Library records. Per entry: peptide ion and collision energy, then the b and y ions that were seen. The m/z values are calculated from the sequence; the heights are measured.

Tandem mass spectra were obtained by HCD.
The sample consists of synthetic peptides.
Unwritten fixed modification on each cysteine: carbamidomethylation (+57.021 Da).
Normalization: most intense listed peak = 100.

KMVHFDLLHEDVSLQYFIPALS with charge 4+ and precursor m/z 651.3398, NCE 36
106.05	100	y1
110.07	26	immonium H
219.13	29	y2
260.14	5	b2
290.17	4	y3
359.21	4	b3
387.22	50	y4
455.89	3	b11^3
496.27	6	b4
500.31	4	y5
517.93	6	b13^3
561.30	9	b9^2
598.31	12	b15^3
625.82	5	b10^2
643.34	3	b5
652.66	3	b16^3
683.33	18	b11^2
701.68	3	b17^3
732.87	21	b12^2
758.37	6	b6
776.38	33	b13^2
810.44	4	y7
832.93	21	b14^2
896.96	75	b15^2
978.49	43	b16^2
984.53	4	b8
1052.02	26	b17^2
1108.56	4	b18^2

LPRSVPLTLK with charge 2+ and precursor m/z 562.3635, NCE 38
147.11	100	y1
211.14	12	b2
260.20	44	y2
277.18	3	b5^2
325.70	52	b6^2
361.24	19	y3
367.25	6	b3
382.24	8	b7^2
432.77	10	b8^2
454.28	14	b4
474.33	3	y4
505.82	4	y9^2
553.35	84	b5
571.38	9	y5
650.40	11	b6
757.48	6	y7
763.48	68	b7
864.53	76	b8
977.61	17	b9
1010.64	3	y9

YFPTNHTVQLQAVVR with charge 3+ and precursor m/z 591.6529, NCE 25
175.12	1	y1
311.14	11	b2
444.29	5	y4
572.35	5	y5
575.84	1	y10^2
632.86	3	y11^2
683.38	3	y12^2
685.44	3	y6
731.91	100	y13^2
805.44	3	y14^2
813.49	4	y7
912.56	2	y8
1013.61	2	y9

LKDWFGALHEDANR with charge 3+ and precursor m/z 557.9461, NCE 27
175.12	2	y1
242.19	12	b2
357.21	6	b3
360.20	5	y3
371.17	10	y6^2
427.71	2	y7^2
463.23	2	y8^2
475.23	5	y4
491.74	11	y9^2
534.78	3	b9^2
543.29	2	b4
565.27	22	y10^2
604.27	12	y5
658.31	20	y11^2
715.83	100	y12^2
741.33	9	y6
779.87	10	y13^2
818.42	2	b7
854.41	3	y7
925.45	1	y8
931.50	3	b8
982.47	5	y9
1129.54	2	y10

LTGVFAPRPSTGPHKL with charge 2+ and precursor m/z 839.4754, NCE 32
215.14	7	b2
272.16	4	b3
371.23	5	b4
496.79	10	y9^2
518.30	2	b5
545.31	62	y10^2
580.83	4	y11^2
589.33	4	b6
654.36	3	y12^2
732.41	1	y14^2
782.93	1	y15^2
992.56	16	y9
1089.62	100	y10
1160.65	21	y11
1307.72	17	y12
1463.81	2	y14

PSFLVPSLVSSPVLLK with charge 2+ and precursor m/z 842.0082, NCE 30
185.09	11	b2
260.20	3	y2
332.16	49	b3
373.28	3	y3
445.24	70	b4
544.31	24	b5
569.40	16	y5
641.37	2	b6
656.43	5	y6
743.47	8	y7
842.53	6	y8
955.62	3	y9
1042.65	3	y10
1139.70	100	y11
1238.77	10	y12
1351.86	3	y13

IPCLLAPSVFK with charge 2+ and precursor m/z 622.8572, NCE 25
147.11	3	y1
211.14	6	b2
294.18	4	y2
371.17	10	b3
393.25	2	y3
484.26	8	b4
517.79	7	y9^2
566.32	100	y10^2
577.33	8	y5
597.34	4	b5
648.37	13	y6
668.38	4	b6
761.46	14	y7
874.54	9	y8
951.53	2	b9
1034.57	13	y9
1098.60	1	b10
1131.62	3	y10

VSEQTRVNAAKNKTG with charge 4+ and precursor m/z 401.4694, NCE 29
177.09	9	y2
187.11	5	b2
274.16	3	y5^2
305.18	7	y3
309.68	2	y6^2
345.20	5	y7^2
387.22	3	y11^3
402.22	5	y8^2
419.22	11	y4
429.91	11	y12^3
472.92	15	y13^3
501.93	100	y14^3
529.81	7	y10^2
547.32	16	y5
580.33	35	y11^2
618.36	9	y6
644.36	82	y12^2
689.39	5	y7
701.36	3	b6
708.88	7	y13^2
803.44	3	y8

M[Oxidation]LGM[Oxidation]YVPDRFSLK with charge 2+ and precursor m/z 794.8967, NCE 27
147.11	17	y1
260.20	8	y2
261.13	13	b2
318.15	14	b3
347.23	6	y3
465.18	13	b4
494.30	4	y4
628.25	10	b5
636.33	7	y10^2
650.40	19	y5
664.84	24	y11^2
721.38	6	y12^2
727.32	27	b6
862.48	100	y7
961.55	21	y8
1124.61	18	y9
1242.56	4	b10
1271.65	8	y10
1328.67	19	y11
1442.68	7	b12